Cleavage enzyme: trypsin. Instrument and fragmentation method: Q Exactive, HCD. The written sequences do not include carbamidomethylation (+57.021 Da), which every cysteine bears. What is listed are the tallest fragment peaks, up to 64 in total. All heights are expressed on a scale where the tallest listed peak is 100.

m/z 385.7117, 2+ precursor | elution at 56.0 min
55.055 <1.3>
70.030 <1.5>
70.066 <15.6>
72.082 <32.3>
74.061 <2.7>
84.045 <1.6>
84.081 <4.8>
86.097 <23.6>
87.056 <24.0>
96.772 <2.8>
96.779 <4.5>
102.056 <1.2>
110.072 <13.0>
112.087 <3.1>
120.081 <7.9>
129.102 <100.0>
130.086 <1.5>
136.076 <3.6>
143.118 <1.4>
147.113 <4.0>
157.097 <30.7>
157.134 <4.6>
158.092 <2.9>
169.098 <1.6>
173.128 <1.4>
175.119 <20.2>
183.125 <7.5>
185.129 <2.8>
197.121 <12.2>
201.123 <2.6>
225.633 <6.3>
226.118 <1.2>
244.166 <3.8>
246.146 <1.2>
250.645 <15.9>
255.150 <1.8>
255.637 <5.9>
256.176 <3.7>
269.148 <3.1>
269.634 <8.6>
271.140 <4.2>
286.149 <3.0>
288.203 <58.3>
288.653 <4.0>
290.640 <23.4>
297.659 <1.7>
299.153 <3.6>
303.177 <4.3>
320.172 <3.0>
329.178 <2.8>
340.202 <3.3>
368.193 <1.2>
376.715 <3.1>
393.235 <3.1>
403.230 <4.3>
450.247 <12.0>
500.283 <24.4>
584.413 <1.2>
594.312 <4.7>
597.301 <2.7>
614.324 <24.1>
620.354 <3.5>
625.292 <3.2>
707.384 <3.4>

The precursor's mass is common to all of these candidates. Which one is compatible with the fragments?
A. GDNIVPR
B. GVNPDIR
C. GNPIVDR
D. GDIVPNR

B
Compare the matched b and y ions: 1 for A, 9 for B, 1 for C and 1 for D.

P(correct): 95%
Fragment matches:
129.102: a2+
288.203: y2+
72.082: V immonium
157.097: b2+
500.283: y4+
614.324: y5+
87.056: N immonium
86.097: L/I immonium
175.119: y1+
250.645: y4++
70.066: P immonium
403.230: y3+
271.140: b3+
299.153: y5-NH3++
112.087: R-NH3 immonium
158.092: y1-NH3+
597.301: y5-NH3+
368.193: b4+